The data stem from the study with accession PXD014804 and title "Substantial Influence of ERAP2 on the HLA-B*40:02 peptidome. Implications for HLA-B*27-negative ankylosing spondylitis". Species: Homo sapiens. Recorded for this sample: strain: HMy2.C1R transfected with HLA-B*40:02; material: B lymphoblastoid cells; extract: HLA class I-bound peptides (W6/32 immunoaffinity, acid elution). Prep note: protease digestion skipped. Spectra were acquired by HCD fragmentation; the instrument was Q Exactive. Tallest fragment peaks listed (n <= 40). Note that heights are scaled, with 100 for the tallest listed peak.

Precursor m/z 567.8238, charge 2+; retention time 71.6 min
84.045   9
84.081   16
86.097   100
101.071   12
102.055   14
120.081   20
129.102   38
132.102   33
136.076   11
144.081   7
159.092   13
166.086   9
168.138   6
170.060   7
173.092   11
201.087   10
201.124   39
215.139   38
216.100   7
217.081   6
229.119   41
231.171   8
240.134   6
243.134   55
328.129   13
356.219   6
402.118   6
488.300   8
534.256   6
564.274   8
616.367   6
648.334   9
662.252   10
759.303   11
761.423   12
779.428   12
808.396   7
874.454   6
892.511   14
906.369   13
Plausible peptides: {"LEIYQEKVL": 0.99}
Matched intensity: 53%
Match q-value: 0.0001
Protein match: Kinesin-like protein KIF22 (KIF22, Q14807)
Assigned peaks:
mz,ion
84.045,imm(E-H2O)
84.081,imm(K-NH3)
86.097,imm(L/I)
101.071,imm(Q)
102.055,imm(E)
132.102,y1+
136.076,imm(Y)
215.139,a2+
231.171,y2+
243.134,b2+
356.219,b3+
534.256,EIYQ internal
616.367,y5+
761.423,y6-H2O+
779.428,y6+
892.511,y7+